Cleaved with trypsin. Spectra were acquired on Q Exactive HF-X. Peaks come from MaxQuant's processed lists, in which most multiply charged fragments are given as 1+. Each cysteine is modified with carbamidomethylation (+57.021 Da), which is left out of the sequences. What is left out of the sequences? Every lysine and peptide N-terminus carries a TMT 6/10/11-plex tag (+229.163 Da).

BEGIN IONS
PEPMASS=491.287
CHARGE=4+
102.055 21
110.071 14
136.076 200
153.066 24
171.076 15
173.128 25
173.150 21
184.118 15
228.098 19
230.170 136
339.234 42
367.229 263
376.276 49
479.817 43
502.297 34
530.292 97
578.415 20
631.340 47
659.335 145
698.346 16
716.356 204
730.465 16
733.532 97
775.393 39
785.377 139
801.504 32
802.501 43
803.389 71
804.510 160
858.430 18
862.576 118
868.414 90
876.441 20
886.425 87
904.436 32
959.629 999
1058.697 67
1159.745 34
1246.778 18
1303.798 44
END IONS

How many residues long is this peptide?
It contains 11 residues.

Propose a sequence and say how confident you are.
HYEGSTVPEKK
Probability correct: 99%

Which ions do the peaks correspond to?
959.63  y4
367.23  b1
716.36  b4
136.08  Y immonium
659.34  b3
785.38  b5-H2O
230.17  tag ion
862.58  y3
530.29  b2
733.53  y2
886.43  b6-H2O
803.39  b5
1058.70  y5
376.28  y1
631.34  a3
1303.80  y8
339.23  a1
775.39  a5
502.30  a2
1159.75  y6
904.44  b6
102.06  E immonium
876.44  a6
1246.78  y7
698.35  b4-H2O
184.12  b1^2
110.07  H immonium

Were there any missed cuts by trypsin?
Missed after K10; count 1.

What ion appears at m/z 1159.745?
m/z 1159.745 is y6: the last 6 residues (TVPEKK), charge 1+.